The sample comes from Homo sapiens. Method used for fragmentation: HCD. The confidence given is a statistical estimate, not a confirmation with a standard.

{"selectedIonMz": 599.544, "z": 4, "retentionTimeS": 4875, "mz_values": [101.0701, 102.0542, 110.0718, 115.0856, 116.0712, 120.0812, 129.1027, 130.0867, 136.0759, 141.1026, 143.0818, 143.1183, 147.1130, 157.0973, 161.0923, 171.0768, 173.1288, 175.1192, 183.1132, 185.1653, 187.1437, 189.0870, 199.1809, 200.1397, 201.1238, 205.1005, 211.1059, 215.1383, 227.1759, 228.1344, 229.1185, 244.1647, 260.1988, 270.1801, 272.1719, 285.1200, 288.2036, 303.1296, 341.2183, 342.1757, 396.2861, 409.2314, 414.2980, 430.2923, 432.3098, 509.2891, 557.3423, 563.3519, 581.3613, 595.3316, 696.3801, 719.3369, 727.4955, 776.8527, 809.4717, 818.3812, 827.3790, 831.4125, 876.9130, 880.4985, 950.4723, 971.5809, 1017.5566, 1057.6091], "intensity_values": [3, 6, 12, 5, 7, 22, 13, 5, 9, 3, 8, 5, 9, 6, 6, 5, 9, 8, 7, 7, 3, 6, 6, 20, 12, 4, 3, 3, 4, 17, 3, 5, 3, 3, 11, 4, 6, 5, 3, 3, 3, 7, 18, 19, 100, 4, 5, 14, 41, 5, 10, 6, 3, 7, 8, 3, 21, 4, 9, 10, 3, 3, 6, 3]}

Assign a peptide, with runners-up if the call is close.
STNLNLVTDC(+57.02)MEHALTSVHPR, 99%

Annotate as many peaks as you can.
m/z 102.05: Imm-E
m/z 110.07: Imm-H
m/z 161.09: a2
m/z 171.08: b2-H2O
m/z 175.12: y1
m/z 189.09: b2
m/z 272.17: y2
m/z 285.12: b3-H2O
m/z 303.13: b3
m/z 341.22: internal-LNL
m/z 342.18: internal-NLN
m/z 409.23: y3
m/z 595.33: y5
m/z 696.38: y6
m/z 719.34: y12(2+)
m/z 776.85: y13(2+)
m/z 827.38: y14(2+)
m/z 876.91: y15(2+)
m/z 880.50: y8
m/z 1017.56: y9

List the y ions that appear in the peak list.
y1, y2, y3, y5, y6, y8, y9, y12, y13, y14 and y15.